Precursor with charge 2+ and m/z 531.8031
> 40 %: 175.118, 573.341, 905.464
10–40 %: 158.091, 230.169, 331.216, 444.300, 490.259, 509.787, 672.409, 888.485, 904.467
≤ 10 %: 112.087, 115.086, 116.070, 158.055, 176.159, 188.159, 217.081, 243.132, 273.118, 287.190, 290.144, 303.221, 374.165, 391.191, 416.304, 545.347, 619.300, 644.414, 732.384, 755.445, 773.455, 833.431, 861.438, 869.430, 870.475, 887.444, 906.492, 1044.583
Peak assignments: 175.12 y1 | 290.14 y2 | 391.19 y3 | 490.26 y4 | 619.30 y5 | 732.38 y6 | 331.22 b1 | 444.30 b2 | 573.34 b3 | 672.41 b4 | 773.46 b5 | 888.49 b6 | 158.09 y1-NH3 | 273.12 y2-NH3 | 374.17 y3-NH3 | 755.45 b5-H2O | 870.48 b6-H2O | 303.22 a1 | 416.30 a2 | 545.35 a3 | 644.41 a4 | 217.08 internal-TD | 243.13 internal-LE | 112.09 R-NH3 immonium | 230.17 cleaved tag
Top candidate: (tmt)-TLEVTDR
Posterior probability: 0.99
Precursor mass error: -0.3 ppm
Bonds covered: 6 of 6
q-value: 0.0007
Source protein: Tropomyosin (NEMVEDRAFT_v1g210012, A7SC63)
Location: 93-99
Species: Nematostella vectensis
Measured neutral mass: 1061.592 Da

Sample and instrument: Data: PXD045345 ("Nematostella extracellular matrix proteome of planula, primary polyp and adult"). The sample comes from Nematostella vectensis. Experimental condition: material: decellularized mesoglea (extracellular matrix). The digestion used trypsin. Run on Q Exactive.